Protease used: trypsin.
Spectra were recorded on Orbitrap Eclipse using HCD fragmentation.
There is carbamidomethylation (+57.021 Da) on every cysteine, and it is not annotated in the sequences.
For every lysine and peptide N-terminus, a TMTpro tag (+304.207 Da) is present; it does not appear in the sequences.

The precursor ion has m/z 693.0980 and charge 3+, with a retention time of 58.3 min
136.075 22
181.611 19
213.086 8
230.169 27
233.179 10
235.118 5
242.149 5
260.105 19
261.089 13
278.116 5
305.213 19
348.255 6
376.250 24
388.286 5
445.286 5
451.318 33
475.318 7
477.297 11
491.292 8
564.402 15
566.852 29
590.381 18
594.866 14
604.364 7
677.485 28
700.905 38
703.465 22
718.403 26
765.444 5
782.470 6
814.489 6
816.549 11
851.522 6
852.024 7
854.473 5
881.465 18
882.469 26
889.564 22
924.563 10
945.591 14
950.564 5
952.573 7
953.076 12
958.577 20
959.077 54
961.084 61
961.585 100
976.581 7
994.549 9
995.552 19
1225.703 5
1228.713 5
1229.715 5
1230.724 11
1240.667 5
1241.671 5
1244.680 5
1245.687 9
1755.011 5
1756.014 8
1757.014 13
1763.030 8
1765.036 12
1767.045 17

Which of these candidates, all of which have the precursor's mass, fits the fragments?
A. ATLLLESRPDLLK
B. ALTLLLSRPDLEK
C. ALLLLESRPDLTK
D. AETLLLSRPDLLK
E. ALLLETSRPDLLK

A. Matches (b and y ions) = 15 for A, 6 for B, 3 for C, 11 for D and 11 for E.

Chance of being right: 99%
Matched peaks: 451.318 (y1) | 564.402 (y2) | 677.485 (y3) | 889.564 (y5) | 445.286 (y5(2+)) | 566.852 (y7(2+)) | 851.522 (y12(2+)) | 376.250 (b1) | 477.297 (b2) | 590.381 (b3) | 703.465 (b4) | 816.549 (b5) | 945.591 (b6) | 594.866 (b8(2+)) | 700.905 (b10(2+)) | 348.255 (a1) | 305.213 (cleaved tag) | 852.024 (y12(2+) iso1)